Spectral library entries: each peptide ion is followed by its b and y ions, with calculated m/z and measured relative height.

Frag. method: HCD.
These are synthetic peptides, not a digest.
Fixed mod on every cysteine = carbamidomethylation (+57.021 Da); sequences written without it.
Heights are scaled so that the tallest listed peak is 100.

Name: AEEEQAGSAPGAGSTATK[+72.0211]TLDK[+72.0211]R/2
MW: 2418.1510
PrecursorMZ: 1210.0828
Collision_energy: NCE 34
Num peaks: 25
175.119 6 y_1
201.087 12 b_2
330.130 10 b_3
375.235 64 y_2
459.172 4 b_4
490.262 4 y_3
587.231 4 b_5
603.346 5 y_4
658.268 8 b_6
704.394 12 y_5
773.907 4 y_14 2+
873.358 3 b_9
904.510 5 y_6
1005.557 6 y_7
1076.595 5 y_8
1177.642 5 y_9
1264.674 7 y_10
1321.696 19 y_11
1392.733 3 y_12
1449.754 7 y_13
1546.807 100 y_14
1617.844 12 y_15
1704.876 6 y_16
1761.898 9 y_17
1832.935 6 y_18

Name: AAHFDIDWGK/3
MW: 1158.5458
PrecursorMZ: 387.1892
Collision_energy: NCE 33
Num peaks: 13
143.081 3 b_2
147.113 100 y_1
204.134 99 y_2
271.622 12 b_5 2+
280.140 82 b_3
390.214 68 y_3
427.209 12 b_4
505.241 40 y_4
542.236 85 b_5
618.325 4 y_5
655.320 6 b_6
733.352 5 y_6
880.420 5 y_7

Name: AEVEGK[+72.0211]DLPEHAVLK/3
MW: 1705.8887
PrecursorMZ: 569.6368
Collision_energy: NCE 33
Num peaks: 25
147.113 23 y_1
201.087 89 b_2
260.197 20 y_2
300.155 10 b_3
359.265 6 y_3
397.232 19 y_7 2+
429.198 2 b_4
430.302 10 y_4
453.774 6 y_8 2+
506.253 8 b_9 2+
511.287 4 y_9 2+
567.361 15 y_5
611.346 7 y_10 2+
639.856 31 y_11 2+
696.404 6 y_6
704.378 17 y_12 2+
753.912 17 y_13 2+
793.457 100 y_7
801.362 2 b_7
818.433 2 y_14 2+
906.541 21 y_8
1021.568 37 y_9
1221.684 3 y_10
1278.705 11 y_11
1407.748 2 y_12

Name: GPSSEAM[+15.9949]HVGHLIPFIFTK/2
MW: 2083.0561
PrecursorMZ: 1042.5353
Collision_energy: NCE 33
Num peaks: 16
147.113 33 y_1
155.081 8 b_2
248.160 35 y_2
395.229 63 y_3
508.313 26 y_4
553.738 9 b_11 2+
610.280 21 b_12 2+
666.822 15 b_13 2+
752.434 100 y_6
788.882 12 b_15 2+
845.424 13 b_16 2+
865.518 14 y_7
912.388 16 b_9
1172.683 24 y_10
1219.552 24 b_12
1332.636 36 b_13

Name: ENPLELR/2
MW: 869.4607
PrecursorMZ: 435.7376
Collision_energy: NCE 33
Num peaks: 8
175.119 35 y_1
244.093 6 b_2
288.203 44 y_2
314.195 43 y_5 2+
417.246 43 y_3
530.330 45 y_4
627.382 100 y_5
741.425 1 y_6

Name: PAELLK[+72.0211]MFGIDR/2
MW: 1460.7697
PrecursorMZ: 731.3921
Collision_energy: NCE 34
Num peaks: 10
169.097 24 b_2
175.119 100 y_1
290.146 32 y_2
298.140 31 b_3
411.224 8 b_4
460.251 13 y_4
607.320 8 y_5
738.360 12 y_6
938.476 14 y_7
1051.560 9 y_8

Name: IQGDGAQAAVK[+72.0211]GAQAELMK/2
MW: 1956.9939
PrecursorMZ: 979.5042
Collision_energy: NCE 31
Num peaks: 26
147.113 100 y_1
242.150 16 b_2
278.153 22 y_2
299.171 11 b_3
391.237 12 y_3
414.198 10 b_4
520.280 27 y_4
542.257 4 b_6
584.801 8 b_12 2+
591.317 4 y_5
620.320 15 b_13 2+
670.315 23 b_7
684.349 7 b_14 2+
708.879 5 y_13 2+
719.376 23 y_6
784.389 2 b_16 2+
790.413 3 y_7
812.390 4 b_9
847.434 59 y_8
906.451 1 b_18 2+
1047.550 23 y_9
1146.619 40 y_10
1288.693 50 y_12
1416.752 5 y_13
1487.789 7 y_14
1544.810 29 y_15

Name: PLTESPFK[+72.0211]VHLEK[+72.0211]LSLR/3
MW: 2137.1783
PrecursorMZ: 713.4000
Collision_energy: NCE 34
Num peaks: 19
175.119 61 y_1
211.144 52 b_2
288.203 9 y_2
312.192 18 b_3
441.234 10 b_4
488.319 14 y_4
683.906 19 y_10 2+
688.435 13 y_5
757.440 11 y_11 2+
805.967 81 y_12 2+
817.478 28 y_6
849.483 36 y_13 2+
930.562 35 y_7
964.528 46 y_15 2+
1021.070 11 y_16 2+
1067.621 100 y_8
1166.689 49 y_9
1366.805 18 y_10
1610.927 15 y_12

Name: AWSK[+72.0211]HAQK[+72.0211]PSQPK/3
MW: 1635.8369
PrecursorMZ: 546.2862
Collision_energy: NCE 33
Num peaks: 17
147.113 35 y_1
230.132 66 y_4 2+
244.166 79 y_2
258.124 37 b_2
278.658 15 y_5 2+
459.256 6 y_4
546.793 82 y_9 2+
556.309 96 y_5
646.852 12 y_10 2+
682.331 5 b_5
690.367 100 y_11 2+
756.425 23 y_6
783.407 12 y_12 2+
881.426 11 b_7
884.484 18 y_7
955.521 44 y_8
1092.580 26 y_9

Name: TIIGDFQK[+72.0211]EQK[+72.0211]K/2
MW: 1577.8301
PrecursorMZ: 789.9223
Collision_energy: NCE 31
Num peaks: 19
147.113 100 y_1
215.139 81 b_2
347.229 29 y_2
466.756 1 y_6 2+
475.287 7 y_3
488.261 4 b_8 2+
540.290 20 y_7 2+
604.330 17 y_4
626.314 8 y_9 2+
647.340 20 b_6
775.398 4 b_7
804.446 45 y_5
932.505 12 y_6
975.515 9 b_8
1079.573 19 y_7
1104.557 2 b_9
1194.600 23 y_8
1251.622 59 y_9
1364.706 17 y_10

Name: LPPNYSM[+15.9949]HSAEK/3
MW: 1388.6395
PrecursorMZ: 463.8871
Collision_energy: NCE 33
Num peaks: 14
147.113 38 y_1
211.144 49 b_2
276.155 12 y_2
286.145 12 y_5 2+
347.193 17 y_3
434.225 51 y_4
484.711 9 y_8 2+
541.732 24 y_9 2+
571.283 32 y_5
590.259 100 y_10 2+
638.785 28 y_11 2+
805.351 27 y_7
968.414 37 y_8
1082.457 30 y_9

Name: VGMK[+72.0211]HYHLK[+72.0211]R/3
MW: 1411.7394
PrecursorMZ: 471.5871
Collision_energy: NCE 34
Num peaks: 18
157.097 11 b_2
175.119 53 y_1
288.138 2 b_3
313.193 12 y_4 2+
375.235 23 y_2
394.724 8 y_5 2+
463.254 42 y_6 2+
488.319 38 y_3
563.312 44 y_7 2+
619.821 3 b_9 2+
625.313 3 b_5
625.378 77 y_4
628.832 14 y_8 2+
657.343 100 y_9 2+
788.376 3 b_6
788.441 89 y_5
925.500 65 y_6
1125.616 10 y_7

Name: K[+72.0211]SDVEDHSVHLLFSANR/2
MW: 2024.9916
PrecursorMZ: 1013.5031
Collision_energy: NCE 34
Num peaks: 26
175.119 35 y_1
288.155 16 b_2
360.199 9 y_3
403.182 51 b_3
447.231 32 y_4
502.251 14 b_4
594.299 40 y_5
640.847 26 y_11 2+
707.383 61 y_6
746.320 10 b_6
812.416 21 y_14 2+
820.468 38 y_7
869.929 13 y_15 2+
883.379 26 b_7
913.445 20 y_16 2+
957.526 100 y_8
970.411 19 b_8
1056.595 36 y_9
1069.480 17 b_9
1143.627 85 y_10
1206.539 24 b_10
1280.686 47 y_11
1319.623 12 b_11
1395.713 28 y_12
1432.707 12 b_12
1524.755 22 y_13

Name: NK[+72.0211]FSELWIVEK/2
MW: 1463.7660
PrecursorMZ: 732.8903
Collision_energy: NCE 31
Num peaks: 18
147.113 24 y_1
276.155 15 y_2
315.166 100 b_2
375.224 27 y_3
458.761 5 y_7 2+
462.235 20 b_3
488.308 27 y_4
489.240 1 b_7 2+
674.387 21 y_5
678.309 2 b_5
787.471 26 y_6
791.393 4 b_6
916.514 7 y_7
1003.546 34 y_8
1090.557 2 b_8
1150.614 46 y_9
1189.625 1 b_9
1350.730 1 y_10